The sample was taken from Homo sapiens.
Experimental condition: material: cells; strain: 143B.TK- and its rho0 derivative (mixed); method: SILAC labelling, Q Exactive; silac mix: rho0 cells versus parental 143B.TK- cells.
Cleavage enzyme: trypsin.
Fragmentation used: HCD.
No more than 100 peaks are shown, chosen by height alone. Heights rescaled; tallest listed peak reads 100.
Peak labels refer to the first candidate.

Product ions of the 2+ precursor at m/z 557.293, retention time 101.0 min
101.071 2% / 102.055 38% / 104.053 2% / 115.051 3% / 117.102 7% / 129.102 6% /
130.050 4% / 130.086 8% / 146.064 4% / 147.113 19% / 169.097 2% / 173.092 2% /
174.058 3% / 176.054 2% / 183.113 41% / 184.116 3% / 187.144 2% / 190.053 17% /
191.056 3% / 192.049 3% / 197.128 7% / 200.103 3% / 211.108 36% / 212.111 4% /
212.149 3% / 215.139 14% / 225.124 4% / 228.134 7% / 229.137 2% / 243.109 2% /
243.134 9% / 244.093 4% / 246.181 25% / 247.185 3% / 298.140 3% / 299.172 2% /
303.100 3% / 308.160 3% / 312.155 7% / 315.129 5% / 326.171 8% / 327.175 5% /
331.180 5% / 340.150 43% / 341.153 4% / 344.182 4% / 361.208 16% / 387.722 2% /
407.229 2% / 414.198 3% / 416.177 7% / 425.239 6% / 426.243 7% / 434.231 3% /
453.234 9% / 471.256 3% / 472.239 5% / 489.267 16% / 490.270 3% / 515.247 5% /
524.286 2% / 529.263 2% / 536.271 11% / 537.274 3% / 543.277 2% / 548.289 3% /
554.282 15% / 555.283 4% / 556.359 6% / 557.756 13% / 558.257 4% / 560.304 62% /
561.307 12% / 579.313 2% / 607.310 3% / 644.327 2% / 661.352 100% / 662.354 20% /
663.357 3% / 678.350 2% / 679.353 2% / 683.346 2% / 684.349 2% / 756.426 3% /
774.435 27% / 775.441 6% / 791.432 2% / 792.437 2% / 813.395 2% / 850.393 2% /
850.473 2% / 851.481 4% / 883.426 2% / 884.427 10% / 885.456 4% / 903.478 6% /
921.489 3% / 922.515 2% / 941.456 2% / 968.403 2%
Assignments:
147.113  y1 +K
246.181  y2 +V
361.208  y3 +D
489.267  y4 +Q
560.304  y5 +A
661.352  y6 +T
331.180  y6++
774.435  y7 +L
387.722  y7++
903.478  y8 +E
211.108  b2 +[Gln->pyro-Glu]-QV
340.150  b3 +E
453.234  b4 +L
554.282  b5 +T
129.102  y1-H2O
130.086  y1-NH3
344.182  y3-NH3
471.256  y4-H2O
472.239  y4-NH3
543.277  y5-NH3
644.327  y6-NH3
756.426  y7-H2O
536.271  b5-H2O
607.310  b6-H2O
850.393  b8-H2O
183.113  a2
312.155  a3
425.239  a4
548.289  parent-H2O++
173.092  internal TA
187.144  internal LT-CO
197.128  internal LT-H2O
200.103  internal AQ
215.139  internal LT
225.124  internal EL-H2O
243.134  internal EL
244.093  internal QD
315.129  internal AQD
414.198  internal AQDV
416.177  internal TAQD
101.071  Imm-Q
102.055  Imm-E
184.116  a2 M+1
212.111  b2 M+1
247.185  y2 M+1
341.153  b3 M+1
490.270  y4 M+1
537.274  b5-H2O M+1
555.283  b5 M+1
561.307  y5 M+1
662.354  y6 M+1
663.357  y6 M+2
775.441  y7 M+1
First choice: [Gln->pyro-Glu]-QVELTAQDVK (prob. 99%)
Share of listed intensity explained: 78% | Backbone bonds with an ion: 8 of 9 | Taxon: Homo sapiens | Neutral mass: 1112.571 Da